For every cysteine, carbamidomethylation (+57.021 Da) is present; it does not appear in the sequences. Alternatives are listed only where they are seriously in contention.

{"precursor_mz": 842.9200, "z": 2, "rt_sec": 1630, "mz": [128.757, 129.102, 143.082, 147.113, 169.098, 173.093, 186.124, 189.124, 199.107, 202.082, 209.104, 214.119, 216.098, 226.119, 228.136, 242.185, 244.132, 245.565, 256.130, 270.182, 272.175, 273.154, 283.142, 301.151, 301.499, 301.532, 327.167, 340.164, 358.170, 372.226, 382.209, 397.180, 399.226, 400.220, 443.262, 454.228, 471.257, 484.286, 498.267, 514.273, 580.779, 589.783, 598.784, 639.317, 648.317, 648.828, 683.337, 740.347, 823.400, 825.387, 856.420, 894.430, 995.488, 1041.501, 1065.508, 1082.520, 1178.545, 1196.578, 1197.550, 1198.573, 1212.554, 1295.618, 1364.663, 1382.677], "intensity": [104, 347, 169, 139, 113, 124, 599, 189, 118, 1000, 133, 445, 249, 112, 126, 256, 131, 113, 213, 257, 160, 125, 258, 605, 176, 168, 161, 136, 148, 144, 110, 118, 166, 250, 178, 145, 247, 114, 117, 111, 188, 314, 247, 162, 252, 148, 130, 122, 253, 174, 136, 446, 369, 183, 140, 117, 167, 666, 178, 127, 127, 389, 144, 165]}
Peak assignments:
mz,ion
1196.578,b12
301.151,SNV internal
894.430,b9
1295.618,b13
995.488,b10
589.783,b12-18^2+
283.142,SNV-18 internal
823.400,b8
648.317,b13^2+
400.220,ATNL internal
471.257,b5
598.784,b12^2+
189.124,y2
1197.550,y12-17
443.262,a5
143.082,b2
1178.545,b12-18
1382.677,b14
639.317,b13-18^2+
358.170,b4
454.228,b5-17
1364.663,b14-18
1065.508,b11-17
340.164,b4-18
244.132,b3
683.337,b14-17^2+
740.347,b15-17^2+
397.180,SHAT internal
1082.520,b11
226.119,b3-18
Best candidate: AATNLQSHATSNVSNVA, confident, 99%
PTMs: none
Chemical formula: C68H113N23O27
Source protein: Aminotransferase (OGH68_21660, A0ABY6IA23)
Organism: Streptomyces peucetius
Specificity: one end was not made by the enzyme
Order taken from the database: Q6-H8, V16-A17

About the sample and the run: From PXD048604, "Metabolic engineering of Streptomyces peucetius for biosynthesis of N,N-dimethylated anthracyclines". The sample was obtained from Streptomyces peucetius subsp. caesius. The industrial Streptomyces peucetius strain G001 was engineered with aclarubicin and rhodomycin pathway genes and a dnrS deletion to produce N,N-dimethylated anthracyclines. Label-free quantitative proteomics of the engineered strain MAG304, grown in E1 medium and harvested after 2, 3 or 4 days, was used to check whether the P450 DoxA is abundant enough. The protease used was trypsin. Spectra from Q Exactive HF, fragmentation method HCD.